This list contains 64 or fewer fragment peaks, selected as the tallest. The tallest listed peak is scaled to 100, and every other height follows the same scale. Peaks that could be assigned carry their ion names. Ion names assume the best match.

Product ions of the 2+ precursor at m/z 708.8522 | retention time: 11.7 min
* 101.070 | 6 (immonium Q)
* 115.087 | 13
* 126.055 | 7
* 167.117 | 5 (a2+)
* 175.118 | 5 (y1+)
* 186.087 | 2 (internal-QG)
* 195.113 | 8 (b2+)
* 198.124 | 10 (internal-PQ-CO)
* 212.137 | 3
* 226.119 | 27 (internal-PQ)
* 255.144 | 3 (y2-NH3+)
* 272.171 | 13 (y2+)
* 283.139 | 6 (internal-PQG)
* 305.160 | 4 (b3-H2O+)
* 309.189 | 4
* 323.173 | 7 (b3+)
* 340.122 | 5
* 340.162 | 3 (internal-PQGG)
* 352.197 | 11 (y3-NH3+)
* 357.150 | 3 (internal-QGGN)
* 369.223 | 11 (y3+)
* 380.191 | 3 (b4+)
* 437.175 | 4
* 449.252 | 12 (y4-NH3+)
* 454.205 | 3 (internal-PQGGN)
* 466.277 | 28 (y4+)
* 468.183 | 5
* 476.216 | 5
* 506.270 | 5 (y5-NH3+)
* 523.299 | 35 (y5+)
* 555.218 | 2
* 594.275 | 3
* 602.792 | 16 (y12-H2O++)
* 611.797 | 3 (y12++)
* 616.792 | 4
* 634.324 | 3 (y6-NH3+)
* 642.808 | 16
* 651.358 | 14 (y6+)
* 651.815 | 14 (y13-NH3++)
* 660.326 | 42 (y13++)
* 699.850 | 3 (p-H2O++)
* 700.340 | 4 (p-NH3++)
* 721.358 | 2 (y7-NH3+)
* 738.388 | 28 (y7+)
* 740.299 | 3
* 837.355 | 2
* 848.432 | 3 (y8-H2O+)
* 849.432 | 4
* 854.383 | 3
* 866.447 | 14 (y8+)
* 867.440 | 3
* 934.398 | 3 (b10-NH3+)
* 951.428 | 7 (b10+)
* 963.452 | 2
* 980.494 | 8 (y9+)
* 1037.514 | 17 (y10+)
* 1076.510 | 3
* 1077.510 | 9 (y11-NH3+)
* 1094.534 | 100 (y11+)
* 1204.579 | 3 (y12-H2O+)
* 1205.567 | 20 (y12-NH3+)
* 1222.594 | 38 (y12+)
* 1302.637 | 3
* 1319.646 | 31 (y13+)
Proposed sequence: PPQGGNQSQGPPPR 99%
Modified residues: none
Molecular formula: C59H93N21O20
Theoretical neutral mass: 1415.6906 Da
Intensity explained: 86%
Order not fixed by the main ion series: none

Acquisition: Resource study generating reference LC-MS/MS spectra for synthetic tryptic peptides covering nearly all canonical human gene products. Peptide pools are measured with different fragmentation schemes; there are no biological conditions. Conditions of this sample: run type: standard. Fragmentation mode: HCD. The peptides are synthetic standards.